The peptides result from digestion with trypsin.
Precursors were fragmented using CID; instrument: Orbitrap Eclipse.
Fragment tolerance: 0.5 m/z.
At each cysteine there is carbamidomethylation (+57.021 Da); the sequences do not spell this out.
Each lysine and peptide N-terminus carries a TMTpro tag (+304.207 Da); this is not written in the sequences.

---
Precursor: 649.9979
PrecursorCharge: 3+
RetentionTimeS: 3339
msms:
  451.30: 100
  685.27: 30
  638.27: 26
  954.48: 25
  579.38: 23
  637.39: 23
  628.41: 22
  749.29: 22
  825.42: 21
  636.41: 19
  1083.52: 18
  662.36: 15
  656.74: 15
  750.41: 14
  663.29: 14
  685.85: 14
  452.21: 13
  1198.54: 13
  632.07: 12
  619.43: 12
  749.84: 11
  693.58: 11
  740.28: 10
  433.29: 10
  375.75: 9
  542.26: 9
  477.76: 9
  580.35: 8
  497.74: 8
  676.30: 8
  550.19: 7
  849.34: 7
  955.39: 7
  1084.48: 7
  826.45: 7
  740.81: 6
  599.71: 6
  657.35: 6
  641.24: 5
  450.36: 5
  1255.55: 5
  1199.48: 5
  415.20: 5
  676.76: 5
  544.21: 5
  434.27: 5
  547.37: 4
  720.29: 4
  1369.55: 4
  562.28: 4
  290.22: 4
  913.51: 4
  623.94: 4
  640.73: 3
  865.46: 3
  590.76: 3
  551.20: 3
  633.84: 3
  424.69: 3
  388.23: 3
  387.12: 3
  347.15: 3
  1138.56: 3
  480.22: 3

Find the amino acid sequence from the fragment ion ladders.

The precursor at m/z 649.9979 with charge 3+ has a neutral mass of 1946.972 Da.

y ladder from the C-terminus, baseline water + proton = 19.018:
y1 451.30: +432.28 = K(+304.21)
y2 579.38: +128.08 = Q
y3 636.41: +57.03 = G
y4 693.58: +57.17 = G
y5 750.41: +56.83 = G
y6 865.46: +115.05 = D
Last y ion to whole peptide (MH+): 1082.52 = a gap of unknown composition

Beginning at a proton (1.007), read the b ions from the N-terminus:
b2 547.37: +546.36 = a gap (could be E + L/I, or N + Q, after taking off the terminal +304.21, in either order)
b3 662.36: +114.99 = D
b4 825.42: +163.06 = Y
b5 954.48: +129.06 = E
b6 1083.52: +129.04 = E
b7 1198.54: +115.02 = D
b8 1255.55: +57.01 = G
b? 1369.55: +114.00 = perhaps N, or G + G
Subtracting water and the last b ion from MH+: 560.42 = a gap (could be K(+304.21) + Q, in either order)

From these steps alone: [gap 546.36]DYEEDGGGQK.

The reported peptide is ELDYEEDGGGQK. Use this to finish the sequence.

546.36: (tmtpro)-EL, 546.334 by calculation
Its calculated mass is 1946.972 Da, and the precursor gives 1946.972.

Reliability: very high
Labelled peaks: 290.22 y2++, 375.75 y5++, 433.29 y6++ or y1-H2O+, 451.30 y1+, 452.21 y1+ isotope, 477.76 b5++, 497.74 y7++, 542.26 b6++, 547.37 b2+, 579.38 y2+, 580.35 y2+ isotope, 590.76 b7-H2O++, 599.71 b7++, 619.43 b8-H2O++ or y3-NH3+, 628.41 b8++, 636.41 y3+, 656.74 b9++, 662.36 b3+, 685.27 b10++, 693.58 y4+, 740.28 b11-H2O++, 749.29 b11++, 750.41 y5+, 825.42 b4+, 826.45 b4+ isotope, 865.46 y6+, 954.48 b5+, 955.39 b5+ isotope, 1083.52 b6+, 1084.48 b6+ isotope, 1198.54 b7+, 1199.48 b7+ isotope, 1255.55 b8+, 1369.55 b10+